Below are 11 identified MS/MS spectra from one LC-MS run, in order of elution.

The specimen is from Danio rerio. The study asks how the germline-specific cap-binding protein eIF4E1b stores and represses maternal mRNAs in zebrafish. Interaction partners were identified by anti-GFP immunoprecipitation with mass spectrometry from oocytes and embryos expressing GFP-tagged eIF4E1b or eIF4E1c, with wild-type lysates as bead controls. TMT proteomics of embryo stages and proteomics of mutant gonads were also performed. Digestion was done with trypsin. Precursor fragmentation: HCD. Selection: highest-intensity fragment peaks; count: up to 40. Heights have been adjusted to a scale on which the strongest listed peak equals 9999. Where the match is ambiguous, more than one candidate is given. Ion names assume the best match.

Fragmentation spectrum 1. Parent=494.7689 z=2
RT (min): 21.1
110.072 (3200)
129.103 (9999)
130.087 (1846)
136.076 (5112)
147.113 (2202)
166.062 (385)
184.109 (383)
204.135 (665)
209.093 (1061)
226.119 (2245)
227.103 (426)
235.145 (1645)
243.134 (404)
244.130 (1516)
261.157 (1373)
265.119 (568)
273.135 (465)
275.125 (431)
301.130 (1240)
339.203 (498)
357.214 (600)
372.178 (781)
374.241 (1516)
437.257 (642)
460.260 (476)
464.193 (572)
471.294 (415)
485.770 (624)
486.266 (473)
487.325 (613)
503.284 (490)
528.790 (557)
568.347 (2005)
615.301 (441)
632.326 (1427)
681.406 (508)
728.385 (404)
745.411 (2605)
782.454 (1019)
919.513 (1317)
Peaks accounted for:
y1-18	129.10
y6	745.41
b2-18	226.12
y1	147.11
y1-17	130.09
b2	244.13
y3	374.24
y5	632.33
y2	261.16
int. LEE	372.18
y7^2	437.26
p-18^2	485.77
b3	357.21
b3-18	339.20
y4	503.28
b5	615.30
b2-17	227.10
b6	728.39
Top candidate: DKLEEINK
Confidence in the match: confident

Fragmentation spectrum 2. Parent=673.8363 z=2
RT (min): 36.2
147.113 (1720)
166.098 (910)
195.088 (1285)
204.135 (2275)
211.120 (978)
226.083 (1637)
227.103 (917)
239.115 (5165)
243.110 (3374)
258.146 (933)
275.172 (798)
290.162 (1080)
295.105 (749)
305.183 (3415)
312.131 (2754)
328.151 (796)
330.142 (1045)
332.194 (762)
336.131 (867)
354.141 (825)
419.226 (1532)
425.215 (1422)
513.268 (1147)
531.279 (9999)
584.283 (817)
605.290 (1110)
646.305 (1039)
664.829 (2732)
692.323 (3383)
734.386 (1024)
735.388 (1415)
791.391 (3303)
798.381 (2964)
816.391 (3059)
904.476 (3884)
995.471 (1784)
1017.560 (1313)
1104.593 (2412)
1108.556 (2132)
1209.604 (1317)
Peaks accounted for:
y5	531.28
b2	239.12
y3	305.18
b7	816.39
b7-18	798.38
p-18^2	664.83
y2	204.14
y10	1108.56
y9	995.47
y1	147.11
y11	1209.60
y5-18	513.27
y6	646.31
a2	211.12
int. PE	227.10
b5-18	584.28
int. PET	328.15
Top candidate: HTLSYVDPETGK
Confidence in the match: confident
Probable co-eluting peptide: NQSIIVSGESGAGK, 2+, precursor 673.85. Ions: b2 243.11, y3 275.17, b3 330.14, y4 332.19, y5 419.23, y7 605.29, y8 692.32, y9 791.39, y10 904.48, y11 1017.56, y12 1104.59

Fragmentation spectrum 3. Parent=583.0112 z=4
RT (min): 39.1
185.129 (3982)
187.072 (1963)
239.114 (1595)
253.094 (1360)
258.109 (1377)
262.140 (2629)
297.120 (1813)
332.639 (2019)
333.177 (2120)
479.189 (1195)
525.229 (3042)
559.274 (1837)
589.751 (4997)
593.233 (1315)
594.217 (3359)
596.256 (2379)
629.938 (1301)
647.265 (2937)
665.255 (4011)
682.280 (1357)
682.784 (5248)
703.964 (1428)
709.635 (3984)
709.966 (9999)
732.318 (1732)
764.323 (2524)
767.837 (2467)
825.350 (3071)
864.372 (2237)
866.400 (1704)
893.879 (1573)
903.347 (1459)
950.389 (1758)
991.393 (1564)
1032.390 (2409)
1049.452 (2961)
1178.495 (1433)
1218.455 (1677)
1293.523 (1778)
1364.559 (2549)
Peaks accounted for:
y12^2	682.78
y10^2	589.75
b2	185.13
y15^2	825.35
y9^2	525.23
y9	1049.45
y11^2	647.27
y2	262.14
y12	1364.56
y14^2	767.84
y16^3	596.26
y7	864.37
y3	333.18
int. DA	187.07
y5	559.27
y11	1293.52
y13^2	732.32
b8	866.40
int. TH	239.11
y16^2	893.88
y10	1178.50
int. QE	258.11
int. HD	253.09
y17^3	629.94
Top candidate: AIQETHDAVADEGQC[+45.9877]RPEADK
Confidence in the match: probable

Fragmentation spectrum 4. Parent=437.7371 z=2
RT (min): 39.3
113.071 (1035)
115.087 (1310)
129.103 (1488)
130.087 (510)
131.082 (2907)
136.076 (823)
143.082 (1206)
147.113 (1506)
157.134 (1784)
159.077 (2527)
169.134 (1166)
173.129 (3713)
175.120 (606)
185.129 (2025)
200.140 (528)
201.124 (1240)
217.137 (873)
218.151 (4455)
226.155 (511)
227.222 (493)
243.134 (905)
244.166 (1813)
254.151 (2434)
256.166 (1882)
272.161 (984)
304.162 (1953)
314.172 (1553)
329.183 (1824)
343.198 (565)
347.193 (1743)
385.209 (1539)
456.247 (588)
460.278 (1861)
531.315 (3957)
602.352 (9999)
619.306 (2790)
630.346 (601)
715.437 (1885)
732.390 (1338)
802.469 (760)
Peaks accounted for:
y5	619.31
y2	304.16
b3	256.17
y6	732.39
a2	115.09
b2	143.08
y1	175.12
b4	343.20
Top candidate: AALSLDER
Confidence in the match: confident
Probable co-eluting peptide: ASIAALEAK, 2+, precursor 437.26. Ions: y1 147.11, b2 159.08, y2 218.15, b3 272.16, y3 347.19, y4 460.28, y5 531.32, y6 602.35, y7 715.44, y8 802.47

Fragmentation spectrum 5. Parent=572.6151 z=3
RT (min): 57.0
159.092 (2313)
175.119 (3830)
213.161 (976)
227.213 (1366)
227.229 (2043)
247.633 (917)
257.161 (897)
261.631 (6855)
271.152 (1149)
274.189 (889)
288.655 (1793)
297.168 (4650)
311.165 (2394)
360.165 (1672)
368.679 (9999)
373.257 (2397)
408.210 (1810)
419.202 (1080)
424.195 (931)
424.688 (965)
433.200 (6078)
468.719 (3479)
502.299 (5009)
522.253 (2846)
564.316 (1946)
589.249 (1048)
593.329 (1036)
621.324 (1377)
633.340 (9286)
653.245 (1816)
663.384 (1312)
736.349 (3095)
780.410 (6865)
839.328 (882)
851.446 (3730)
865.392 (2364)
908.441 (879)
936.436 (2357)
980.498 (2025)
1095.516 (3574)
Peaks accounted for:
b6^2	368.68
y5	633.34
y6	780.41
b4^2	261.63
b7^2	433.20
y4	502.30
y1	175.12
y7	851.45
y9	1095.52
b8^2	468.72
b6	736.35
b4	522.25
y3	373.26
b5^2	311.17
b7	865.39
b8	936.44
y8	980.50
b3	408.21
b6-17^2	360.17
b5	621.32
b2	271.15
a5	593.33
b7-17^2	424.69
b7-18^2	424.20
y2-17	257.16
y2	274.19
a8	908.44
Top candidate: NRHNVDEAFMEVVR
Confidence in the match: confident

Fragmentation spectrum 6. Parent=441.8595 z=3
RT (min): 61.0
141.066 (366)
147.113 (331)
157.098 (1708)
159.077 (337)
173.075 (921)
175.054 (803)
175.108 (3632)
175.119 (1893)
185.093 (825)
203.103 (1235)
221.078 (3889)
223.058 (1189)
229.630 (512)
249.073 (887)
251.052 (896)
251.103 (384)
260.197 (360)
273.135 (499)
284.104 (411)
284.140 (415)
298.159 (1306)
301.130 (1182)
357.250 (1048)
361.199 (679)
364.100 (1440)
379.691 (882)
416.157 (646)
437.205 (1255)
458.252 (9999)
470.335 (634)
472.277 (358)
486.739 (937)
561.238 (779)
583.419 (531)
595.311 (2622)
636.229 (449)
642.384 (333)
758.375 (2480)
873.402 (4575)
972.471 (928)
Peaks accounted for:
y3	458.25
y6	873.40
int. C[+45.9877]V-28	221.08
a2	175.11
y4	595.31
y5	758.38
y1	175.12
int. C[+45.9877]VD	364.10
y4^2	298.16
y6^2	437.21
b2	203.10
int. TC[+45.9877]-28	223.06
int. YH	301.13
y7^2	486.74
y7	972.47
int. TC[+45.9877]	251.05
int. C[+45.9877]V	249.07
y5^2	379.69
b2-18	185.09
y8^2	561.24
y2	361.20
int. DYH	416.16
y3^2	229.63
int. YH-28	273.14
int. PW	284.14
Top candidate: TTC[+45.9877]VDYHPWR
Confidence in the match: probable

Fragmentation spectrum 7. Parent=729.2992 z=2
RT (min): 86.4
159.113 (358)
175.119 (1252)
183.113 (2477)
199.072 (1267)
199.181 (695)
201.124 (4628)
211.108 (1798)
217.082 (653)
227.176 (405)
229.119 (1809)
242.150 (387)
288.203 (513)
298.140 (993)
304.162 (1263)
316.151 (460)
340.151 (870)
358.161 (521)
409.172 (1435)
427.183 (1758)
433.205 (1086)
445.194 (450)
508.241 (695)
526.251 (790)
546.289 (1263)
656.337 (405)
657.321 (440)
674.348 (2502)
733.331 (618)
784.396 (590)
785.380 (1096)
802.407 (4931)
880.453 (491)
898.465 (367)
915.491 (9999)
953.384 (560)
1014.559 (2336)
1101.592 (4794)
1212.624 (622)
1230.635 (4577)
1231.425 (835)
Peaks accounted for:
y1	175.12
y10	1231.43
a2	199.18
y8	953.38
b3-18	358.16
y2	288.20
b2	227.18
Top candidate: LLC[+45.9877]EGQESC[+45.9877]DLR
Confidence in the match: probable
Probable co-eluting peptide: EVESVLQQLEER, 2+, precursor 729.87. Ions: b2 229.12, y2 304.16, y3 433.21, b4 445.19, y4 546.29, y5 674.35, y6 802.41, y7 915.49, y8 1014.56, y9 1101.59, y10 1230.64

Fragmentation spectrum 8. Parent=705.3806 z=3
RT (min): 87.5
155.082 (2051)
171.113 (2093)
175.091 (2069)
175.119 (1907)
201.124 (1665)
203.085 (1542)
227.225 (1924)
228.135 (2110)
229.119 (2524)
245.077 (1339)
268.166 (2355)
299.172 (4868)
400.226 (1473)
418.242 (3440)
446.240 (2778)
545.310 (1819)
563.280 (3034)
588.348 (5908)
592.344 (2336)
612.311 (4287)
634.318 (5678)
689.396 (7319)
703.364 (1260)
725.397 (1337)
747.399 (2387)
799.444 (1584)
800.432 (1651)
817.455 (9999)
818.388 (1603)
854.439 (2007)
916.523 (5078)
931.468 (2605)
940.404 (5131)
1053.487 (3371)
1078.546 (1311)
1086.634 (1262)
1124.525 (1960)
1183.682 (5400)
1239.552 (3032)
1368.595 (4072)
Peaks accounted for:
y8	817.46
y7	689.40
y6	588.35
y12	1183.68
y9	916.52
b3	299.17
y4	418.24
b4	446.24
int. VE	229.12
int. PGL	268.17
y12^2	592.34
int. VQ	228.14
b2	171.11
int. PG	155.08
y1	175.12
b5	545.31
int. VE-28	201.12
y8-17	800.43
y8-18	799.44
y11	1086.63
Top candidate: AVQFVEEQPGLVQTGLGSVR
Confidence in the match: confident

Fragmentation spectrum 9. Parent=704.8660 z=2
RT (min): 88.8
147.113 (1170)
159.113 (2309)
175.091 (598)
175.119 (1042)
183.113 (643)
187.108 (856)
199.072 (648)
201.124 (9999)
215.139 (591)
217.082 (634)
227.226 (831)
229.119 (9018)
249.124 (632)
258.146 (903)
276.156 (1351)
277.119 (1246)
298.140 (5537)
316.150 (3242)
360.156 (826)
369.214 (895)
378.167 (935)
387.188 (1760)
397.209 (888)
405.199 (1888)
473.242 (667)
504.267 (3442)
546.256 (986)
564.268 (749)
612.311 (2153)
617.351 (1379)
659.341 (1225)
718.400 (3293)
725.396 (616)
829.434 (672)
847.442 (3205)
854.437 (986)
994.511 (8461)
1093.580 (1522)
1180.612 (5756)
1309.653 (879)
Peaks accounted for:
a2	201.12
b2	229.12
y8	994.51
y10	1180.61
b3-18	298.14
y4	504.27
y6	718.40
b3	316.15
y7	847.44
int. SV-28	159.11
y3	405.20
y3-18	387.19
y9	1093.58
y5	617.35
y2	276.16
int. FE	277.12
y1	147.11
int. FET	378.17
y2-18	258.15
b4-18	397.21
y11	1309.65
int. SV	187.11
int. FET-18	360.16
y7-18	829.43
int. ES-18	199.07
int. ES	217.08
int. FE-28	249.12
int. TI	215.14
Top candidate: VESVFETIVEEK
Confidence in the match: confident

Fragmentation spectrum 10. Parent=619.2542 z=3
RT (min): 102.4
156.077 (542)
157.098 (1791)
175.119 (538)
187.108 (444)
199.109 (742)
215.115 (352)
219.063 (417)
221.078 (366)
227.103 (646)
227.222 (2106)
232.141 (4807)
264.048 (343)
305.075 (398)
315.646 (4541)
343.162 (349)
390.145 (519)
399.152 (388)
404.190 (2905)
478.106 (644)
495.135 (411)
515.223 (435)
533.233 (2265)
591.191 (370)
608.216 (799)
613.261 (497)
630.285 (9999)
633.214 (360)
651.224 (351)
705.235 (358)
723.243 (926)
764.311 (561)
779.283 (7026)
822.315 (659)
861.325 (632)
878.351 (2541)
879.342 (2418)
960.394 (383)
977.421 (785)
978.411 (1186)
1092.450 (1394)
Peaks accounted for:
y6	630.29
y7	779.28
y2	232.14
y6^2	315.65
y4	404.19
y8	878.35
b9	879.34
y5	533.23
b2	157.10
y10	1092.45
b10	978.41
y9	977.42
int. PE-28	199.11
int. PE	227.10
b9-18	861.33
b8	764.31
y1	175.12
y7^2	390.15
int. VS	187.11
y5-18	515.22
int. PEGD	399.15
b10-18	960.39
b7-18	633.21
y2-17	215.12
b7	651.22
int. NID	343.16
int. C[+45.9877]N	264.05
Top candidate: GVSGSC[+45.9877]NIDVVC[+45.9877]PEGDGR
Confidence in the match: probable

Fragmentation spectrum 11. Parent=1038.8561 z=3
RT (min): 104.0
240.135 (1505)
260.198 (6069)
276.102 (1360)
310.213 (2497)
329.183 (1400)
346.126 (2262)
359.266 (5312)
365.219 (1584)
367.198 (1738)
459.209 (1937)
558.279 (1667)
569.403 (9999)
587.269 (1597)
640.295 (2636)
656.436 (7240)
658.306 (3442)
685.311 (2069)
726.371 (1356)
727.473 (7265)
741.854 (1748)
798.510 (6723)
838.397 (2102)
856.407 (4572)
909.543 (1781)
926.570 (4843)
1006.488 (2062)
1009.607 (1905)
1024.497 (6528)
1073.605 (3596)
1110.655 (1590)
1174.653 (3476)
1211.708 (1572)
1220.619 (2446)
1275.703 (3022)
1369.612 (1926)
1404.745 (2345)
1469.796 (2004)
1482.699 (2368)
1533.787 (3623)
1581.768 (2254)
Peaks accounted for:
y5	569.40
y7	727.47
y6	656.44
y8	798.51
b10	1024.50
y2	260.20
y3	359.27
y9	926.57
b8	856.41
y14	1533.79
y10	1073.61
y11	1174.65
b6	658.31
y12	1275.70
b6-18	640.30
int. PIV	310.21
b12	1220.62
b14	1482.70
y13	1404.75
int. PVC[+45.9877]	346.13
b15	1581.77
b8-18	838.40
b13^2	685.31
b10-18	1006.49
y14-64	1469.80
int. PVC[+45.9877]L	459.21
b13	1369.61
y10-64	1009.61
y9-17	909.54
b14^2	741.85
int. APTP	367.20
int. PVC[+45.9877]LV	558.28
b5	587.27
y11-64	1110.66
int. PAPV	365.22
y12-64	1211.71
b2-18	240.14
b3	329.18
int. M[+15.9949]Q	276.10
Top candidate: EKAEEAPTPAPVC[+45.9877]LVEETTM[+15.9949]QAASPIVLK
Confidence in the match: probable